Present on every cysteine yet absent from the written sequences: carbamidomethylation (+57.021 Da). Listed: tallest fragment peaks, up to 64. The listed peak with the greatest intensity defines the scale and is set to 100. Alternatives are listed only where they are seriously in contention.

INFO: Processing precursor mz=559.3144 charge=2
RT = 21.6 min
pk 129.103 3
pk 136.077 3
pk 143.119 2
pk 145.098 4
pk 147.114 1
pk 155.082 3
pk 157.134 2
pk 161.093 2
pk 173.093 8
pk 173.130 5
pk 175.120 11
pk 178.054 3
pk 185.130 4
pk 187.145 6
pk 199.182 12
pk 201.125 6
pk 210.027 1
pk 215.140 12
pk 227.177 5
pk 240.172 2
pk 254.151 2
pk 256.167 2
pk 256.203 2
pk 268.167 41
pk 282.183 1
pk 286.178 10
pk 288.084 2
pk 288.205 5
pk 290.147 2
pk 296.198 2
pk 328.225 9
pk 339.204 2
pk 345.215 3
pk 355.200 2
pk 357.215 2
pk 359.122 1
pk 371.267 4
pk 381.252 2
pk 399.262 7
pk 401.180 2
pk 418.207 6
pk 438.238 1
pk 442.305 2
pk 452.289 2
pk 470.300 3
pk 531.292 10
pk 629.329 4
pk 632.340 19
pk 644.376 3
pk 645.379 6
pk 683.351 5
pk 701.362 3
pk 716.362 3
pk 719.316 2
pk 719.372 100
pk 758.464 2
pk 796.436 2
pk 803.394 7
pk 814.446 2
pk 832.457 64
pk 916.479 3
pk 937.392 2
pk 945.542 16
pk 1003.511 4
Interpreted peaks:
* 175.120 = y1
* 290.147 = y2
* 418.207 = y3
* 531.292 = y4
* 632.340 = y5
* 719.372 = y6
* 832.457 = y7
* 945.542 = y8
* 173.093 = b2
* 286.178 = b3
* 399.262 = b4
* 401.180 = y3-NH3
* 701.362 = y6-H2O
* 814.446 = y7-H2O
* 155.082 = b2-H2O
* 268.167 = b3-H2O
* 381.252 = b4-H2O
* 145.098 = a2
* 371.267 = a4
* 173.130 = internal IS-CO
* 187.145 = internal TI-CO
* 199.182 = internal II-CO
* 201.125 = internal IS
* 215.140 = internal TI
* 227.177 = internal II
* 328.225 = internal TII
Candidates: {"ATIISTIQDR": "99%"}
Mods: none | Theoretical neutral mass: 1116.6139 Da | Cleavages seen: 8 of 9 | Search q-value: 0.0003 | Source protein: DNA topoisomerase 1 (topA, Q1PYZ6) | Measured neutral mass: 1116.614 Da | Residues the ladder does not order: A1-T2

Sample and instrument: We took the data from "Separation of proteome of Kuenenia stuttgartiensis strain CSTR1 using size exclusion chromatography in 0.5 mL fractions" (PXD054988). Sample source (organism): Candidatus Kuenenia stuttgartensis. Cell extract of the anammox bacterium Kuenenia stuttgartiensis strain CSTR1 was separated by size exclusion chromatography into 0.5 mL fractions. Each fraction and the crude extract were analysed by shotgun proteomics to map protein elution profiles. Sample details: run type: fraction series; strain: CSTR1; material: cell extract; extract: size exclusion fraction F4 (0.5 mL); fraction: F4. The peptides result from digestion with trypsin. How were the spectra acquired? On Orbitrap Fusion, using HCD.